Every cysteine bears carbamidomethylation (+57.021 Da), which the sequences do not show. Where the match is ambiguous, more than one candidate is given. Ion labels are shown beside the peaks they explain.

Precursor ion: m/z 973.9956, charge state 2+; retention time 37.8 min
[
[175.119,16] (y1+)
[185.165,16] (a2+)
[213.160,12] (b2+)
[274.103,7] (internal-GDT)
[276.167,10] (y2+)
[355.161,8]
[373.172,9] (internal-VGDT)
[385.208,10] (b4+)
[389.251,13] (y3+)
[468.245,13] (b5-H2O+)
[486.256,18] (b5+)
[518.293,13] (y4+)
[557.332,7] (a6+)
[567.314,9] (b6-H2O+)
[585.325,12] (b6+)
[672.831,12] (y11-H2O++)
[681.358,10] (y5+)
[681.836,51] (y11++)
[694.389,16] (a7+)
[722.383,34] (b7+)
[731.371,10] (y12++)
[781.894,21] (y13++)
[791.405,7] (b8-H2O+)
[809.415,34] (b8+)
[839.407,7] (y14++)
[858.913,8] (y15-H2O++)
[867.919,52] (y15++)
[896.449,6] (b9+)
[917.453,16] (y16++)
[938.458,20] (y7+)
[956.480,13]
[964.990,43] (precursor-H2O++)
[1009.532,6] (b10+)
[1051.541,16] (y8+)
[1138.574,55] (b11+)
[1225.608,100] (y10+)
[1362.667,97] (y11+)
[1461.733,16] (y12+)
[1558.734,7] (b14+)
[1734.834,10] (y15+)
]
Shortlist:
#1 LVGDTVHSSLEQYEITR [firm]
Molecular formula: C84H135N23O30
Monoisotopic mass: 1945.9745 Da
Share of listed intensity explained: 97%
Backbone bonds with an ion: 16 of 16
Measured neutral mass: 1945.977 Da
Residues the ladder does not order: none

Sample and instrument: Sample source (organism): Photorhabdus laumondii. The proteins had been digested by trypsin. Source instrument: Q Exactive.